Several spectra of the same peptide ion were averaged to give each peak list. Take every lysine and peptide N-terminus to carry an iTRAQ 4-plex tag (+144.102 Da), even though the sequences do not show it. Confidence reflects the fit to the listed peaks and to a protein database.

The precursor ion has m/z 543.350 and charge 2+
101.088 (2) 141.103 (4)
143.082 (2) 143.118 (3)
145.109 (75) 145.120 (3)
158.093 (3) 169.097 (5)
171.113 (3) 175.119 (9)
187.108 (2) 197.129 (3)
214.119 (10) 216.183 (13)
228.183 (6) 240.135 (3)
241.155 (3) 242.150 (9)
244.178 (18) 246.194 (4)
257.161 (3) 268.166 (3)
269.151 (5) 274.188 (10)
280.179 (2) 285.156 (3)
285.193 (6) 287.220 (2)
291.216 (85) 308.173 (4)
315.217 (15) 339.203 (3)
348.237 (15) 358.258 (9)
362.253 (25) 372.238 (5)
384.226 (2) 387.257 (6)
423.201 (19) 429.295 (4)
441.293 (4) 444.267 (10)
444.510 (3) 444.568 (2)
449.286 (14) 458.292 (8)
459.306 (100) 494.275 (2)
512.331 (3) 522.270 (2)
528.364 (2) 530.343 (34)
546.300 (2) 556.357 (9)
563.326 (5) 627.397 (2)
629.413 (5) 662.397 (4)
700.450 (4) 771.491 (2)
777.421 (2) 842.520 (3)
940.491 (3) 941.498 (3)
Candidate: VAAAVAPAK
Match probability: 0.99
Modified residues: only the fixed ones | Calculated mass: 1084.6848 Da | Protein: Histone H1.2 (At2g30620, P26569) | Position in protein: 157-165 | Organism: Arabidopsis thaliana | Order not fixed by the main ion series: none
Matched peaks:
- y(1) +K, 291.22
- y(2) +A, 362.25
- y(3) +P, 459.31
- y(4) +A, 530.34
- y(5) +V, 629.41
- y(6) +A, 700.45
- y(7) +A, 771.49
- y(8) +A, 842.52
- b(1) +V, 244.18
- b(2) +A, 315.22
- b(5) +AAV, 556.36
- b(6) +A, 627.40
- y(1)-NH3, 274.19
- y(3)-H2O, 441.29
- y(4)-H2O, 512.33
- y(4)-NH3++, 257.16
- a(1), 216.18
- a(2), 287.22
- a(3), 358.26
- a(5), 528.36
- internal AP-CO, 141.10
- internal AA, 143.08
- internal AV-CO, 143.12
- internal AP, 169.10
- internal AV, 171.11
- internal AAA, 214.12
- internal APA, 240.14
- internal AAV, 242.15
- internal VAP, 268.17
- internal AVAP, 339.20
- tag ion, 145.11

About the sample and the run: The specimen is from Arabidopsis thaliana. Fragmented by HCD.